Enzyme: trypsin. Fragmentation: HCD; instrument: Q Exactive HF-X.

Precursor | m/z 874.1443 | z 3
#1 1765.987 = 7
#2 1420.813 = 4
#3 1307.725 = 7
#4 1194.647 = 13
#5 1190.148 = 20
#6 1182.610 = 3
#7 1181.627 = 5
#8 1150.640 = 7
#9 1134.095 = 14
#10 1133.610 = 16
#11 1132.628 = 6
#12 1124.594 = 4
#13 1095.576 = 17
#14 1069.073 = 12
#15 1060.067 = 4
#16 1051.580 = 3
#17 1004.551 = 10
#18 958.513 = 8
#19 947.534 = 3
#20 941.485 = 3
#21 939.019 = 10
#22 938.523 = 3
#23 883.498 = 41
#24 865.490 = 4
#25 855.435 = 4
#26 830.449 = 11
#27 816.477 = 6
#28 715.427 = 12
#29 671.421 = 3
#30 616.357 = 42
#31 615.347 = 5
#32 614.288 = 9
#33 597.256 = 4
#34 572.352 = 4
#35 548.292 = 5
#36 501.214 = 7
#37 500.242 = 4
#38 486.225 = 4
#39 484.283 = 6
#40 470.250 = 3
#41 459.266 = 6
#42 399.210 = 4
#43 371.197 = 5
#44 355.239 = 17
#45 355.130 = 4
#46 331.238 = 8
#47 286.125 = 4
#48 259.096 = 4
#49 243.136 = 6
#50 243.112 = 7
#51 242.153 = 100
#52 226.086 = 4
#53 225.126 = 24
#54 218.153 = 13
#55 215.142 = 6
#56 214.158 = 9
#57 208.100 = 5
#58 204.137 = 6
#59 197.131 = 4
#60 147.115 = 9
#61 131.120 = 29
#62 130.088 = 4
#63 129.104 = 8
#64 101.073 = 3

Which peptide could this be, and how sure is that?
IQLEENQPTFLIVHQDVPGMIAK (prob. 0.99)

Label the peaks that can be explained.
- y1+, 147.115
- y2+, 218.153
- y3+, 331.238
- y6+, 616.357
- y7+, 715.427
- y8+, 830.449
- y9+, 958.513
- y10+, 1095.576
- y10++, 548.292
- y11+, 1194.647
- y12+, 1307.725
- y13+, 1420.813
- y16+, 1765.987
- y16++, 883.498
- y17++, 947.534
- y18++, 1004.551
- y19++, 1069.073
- y21++, 1190.148
- b2+, 242.153
- b3+, 355.239
- b4+, 484.283
- b7+, 855.435
- y1-H2O+, 129.104
- y1-NH3+, 130.088
- y9-NH3+, 941.485
- y17-H2O++, 938.523
- y17-NH3++, 939.019
- y19-H2O++, 1060.067
- y20-H2O++, 1124.594
- y21-NH3++, 1181.627
- b2-NH3+, 225.126
- a2+, 214.158
- internal-VP, 197.131
- internal-LE-CO, 215.142
- internal-NQ, 243.112
- internal-LE, 243.136
- internal-EE, 259.096
- internal-PGM, 286.125
- internal-QLE, 371.197
- internal-PGMI, 399.210
- internal-PTFL, 459.266
- internal-PGMIA, 470.250
- internal-LEEN, 486.225
- internal-QLEE, 500.242
- internal-PTFLI, 572.352
- internal-PTFLIV, 671.421
- Imm-Q, 101.073

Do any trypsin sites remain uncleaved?
There are none.

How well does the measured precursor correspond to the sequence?
Error +14.5 ppm vs. calculated m/z 874.1316.

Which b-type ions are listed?
b2, b3, b4 and b7.

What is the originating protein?
L-serine deaminase (sdaAB, A0A2R8A0Q3, Carnobacterium divergens), residues 142 to 164.